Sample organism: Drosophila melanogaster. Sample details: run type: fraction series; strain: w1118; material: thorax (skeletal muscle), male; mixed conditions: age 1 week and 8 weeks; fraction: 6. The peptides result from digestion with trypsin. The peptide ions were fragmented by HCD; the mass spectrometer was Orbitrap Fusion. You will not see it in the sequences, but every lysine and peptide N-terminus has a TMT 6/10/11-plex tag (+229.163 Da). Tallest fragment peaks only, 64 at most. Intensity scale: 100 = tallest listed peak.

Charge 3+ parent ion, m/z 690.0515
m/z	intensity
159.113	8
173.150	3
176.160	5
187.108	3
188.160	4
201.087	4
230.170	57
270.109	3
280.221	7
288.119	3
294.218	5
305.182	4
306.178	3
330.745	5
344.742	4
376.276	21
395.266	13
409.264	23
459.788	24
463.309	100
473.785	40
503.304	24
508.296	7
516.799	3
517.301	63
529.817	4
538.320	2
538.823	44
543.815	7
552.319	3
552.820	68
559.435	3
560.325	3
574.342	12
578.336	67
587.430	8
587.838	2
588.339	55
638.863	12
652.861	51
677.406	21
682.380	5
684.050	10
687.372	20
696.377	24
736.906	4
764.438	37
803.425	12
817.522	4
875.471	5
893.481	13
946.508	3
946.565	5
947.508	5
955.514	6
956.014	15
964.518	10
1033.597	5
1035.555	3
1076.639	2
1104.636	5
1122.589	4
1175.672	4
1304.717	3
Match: KTEESAAESVDSK 0.99
Chemical formula: C79[13C]12H153N18[15N]3O32; Precursor error: +1.1 ppm; Bond coverage: 12 of 12; From protein: LP03547p (Srlp, Q9VG69); Taxon: Drosophila melanogaster; Observed mass: 2067.133 Da; Stretches of unproven order: none
Fragment annotation: int(SV-CO) = 159.113, int(SV) = 187.108, int(AE) = 201.087, intact tag = 230.170, int(ESA-H2O) = 270.109, int(ESA) = 288.119, b1++ = 294.218, b2++ = 344.742, y1+ = 376.276, b3++ = 409.264, y2+ = 463.309, b4++ = 473.785, b5-H2O++ = 508.296, b5++ = 517.301, b6-H2O++ = 543.815, b6++ = 552.820, a1+ = 559.435, y3-H2O+ = 560.325, y3+ = 578.336, b1+ = 587.430, b7++ = 588.339, b8++ = 652.861, y4+ = 677.406, p-H2O+++ = 684.050, b9-H2O++ = 687.372, b9++ = 696.377, b10-H2O++ = 736.906, y5+ = 764.438, b11++ = 803.425, b3+ = 817.522, y6-H2O+ = 875.471, y6+ = 893.481, y7-H2O+ = 946.508, b4+ = 946.565, y7+ = 964.518, b5+ = 1033.597, y8+ = 1035.555, a6+ = 1076.639, b6+ = 1104.636, y9+ = 1122.589, b7+ = 1175.672, b8+ = 1304.717